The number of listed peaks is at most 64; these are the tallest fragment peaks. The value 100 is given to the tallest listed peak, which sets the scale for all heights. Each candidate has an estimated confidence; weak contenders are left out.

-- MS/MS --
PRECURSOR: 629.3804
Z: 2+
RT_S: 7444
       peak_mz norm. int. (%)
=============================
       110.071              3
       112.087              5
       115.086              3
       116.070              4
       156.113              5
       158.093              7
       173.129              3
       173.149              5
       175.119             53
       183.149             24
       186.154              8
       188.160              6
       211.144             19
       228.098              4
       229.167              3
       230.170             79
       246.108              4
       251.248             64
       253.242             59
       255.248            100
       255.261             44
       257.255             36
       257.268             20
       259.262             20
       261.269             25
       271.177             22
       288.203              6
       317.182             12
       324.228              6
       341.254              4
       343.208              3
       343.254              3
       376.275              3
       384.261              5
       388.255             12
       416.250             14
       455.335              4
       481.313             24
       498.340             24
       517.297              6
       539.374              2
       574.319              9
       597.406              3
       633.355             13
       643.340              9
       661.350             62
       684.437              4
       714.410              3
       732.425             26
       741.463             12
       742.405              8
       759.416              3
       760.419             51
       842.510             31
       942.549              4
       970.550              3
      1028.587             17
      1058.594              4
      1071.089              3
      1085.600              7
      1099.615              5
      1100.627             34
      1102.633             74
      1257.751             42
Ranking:
  [+229.1629]-WTGSVPILR | 99%
Chemical formula: C56[13C]4H97N14[15N]O14
Theoretical neutral mass: 1256.7444 Da
Matched intensity: 46%
Cleavages seen: 7 of 8
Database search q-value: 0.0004
Residues the ladder does not order: P6-I7
Fragment matches: 175.12 is y1, 288.20 is y2, 498.34 is y4, 597.41 is y5, 684.44 is y6, 741.46 is y7, 842.51 is y8, 416.25 is b1, 517.30 is b2, 574.32 is b3, 661.35 is b4, 760.42 is b5, 970.55 is b7, 158.09 is y1-NH3, 271.18 is y2-NH3, 384.26 is y3-NH3, 481.31 is y4-NH3, 643.34 is b4-H2O, 742.41 is b5-H2O, 388.26 is a1, 633.36 is a4, 732.43 is a5, 1257.75 is precursor, 228.10 is int. TGS-H2O, 246.11 is int. TGS, 324.23 is int. PIL, 112.09 is immonium R-NH3, 230.17 is tag ion

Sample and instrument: Biological source: Cyprinodon variegatus. The sample: run type: fraction series; material: liver; sex: male; TMT mix: 5 ethinyl estradiol 100 ng/L pools and 5 solvent control (DMSO) pools; time: 7 days exposure. The peptides come from proteins digested with trypsin. The instrument used was LTQ Orbitrap Elite.